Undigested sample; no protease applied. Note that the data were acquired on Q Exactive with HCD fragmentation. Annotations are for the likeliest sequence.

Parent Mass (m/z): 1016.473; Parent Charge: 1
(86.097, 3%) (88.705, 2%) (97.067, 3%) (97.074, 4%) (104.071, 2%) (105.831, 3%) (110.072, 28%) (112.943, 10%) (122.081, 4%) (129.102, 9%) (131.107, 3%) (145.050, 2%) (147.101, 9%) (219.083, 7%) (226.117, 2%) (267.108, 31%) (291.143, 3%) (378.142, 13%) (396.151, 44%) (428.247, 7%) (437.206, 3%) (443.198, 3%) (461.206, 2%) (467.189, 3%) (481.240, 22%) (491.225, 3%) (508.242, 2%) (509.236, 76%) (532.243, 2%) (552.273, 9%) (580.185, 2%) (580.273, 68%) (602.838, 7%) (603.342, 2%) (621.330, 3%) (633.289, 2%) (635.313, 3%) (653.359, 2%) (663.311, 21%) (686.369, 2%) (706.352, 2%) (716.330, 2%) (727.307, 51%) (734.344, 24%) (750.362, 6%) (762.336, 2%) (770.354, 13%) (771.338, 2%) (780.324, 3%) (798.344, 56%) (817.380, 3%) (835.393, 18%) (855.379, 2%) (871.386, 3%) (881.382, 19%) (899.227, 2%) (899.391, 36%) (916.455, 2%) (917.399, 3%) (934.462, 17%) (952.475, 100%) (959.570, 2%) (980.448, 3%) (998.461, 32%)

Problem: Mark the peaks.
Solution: 437.206 y4, 508.242 y5, 621.330 y6, 750.362 y7, 267.108 b2, 396.151 b3, 509.236 b4, 580.273 b5, 727.307 b6, 798.344 b7, 899.391 b8, 686.369 y7-CH4SO, 491.225 b4-H2O, 663.311 b6-CH4SO, 734.344 b7-CH4SO, 835.393 b8-CH4SO, 881.382 b8-H2O, 481.240 a4, 552.273 a5, 770.354 a7, 952.475 precursor-CH4SO, 998.461 precursor-H2O, 461.206 internal EIAM[+15.9949], 86.097 immonium L/I, 110.072 immonium H

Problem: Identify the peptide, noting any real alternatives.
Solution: HEEIAM[+15.9949]ATV (confident, 99%)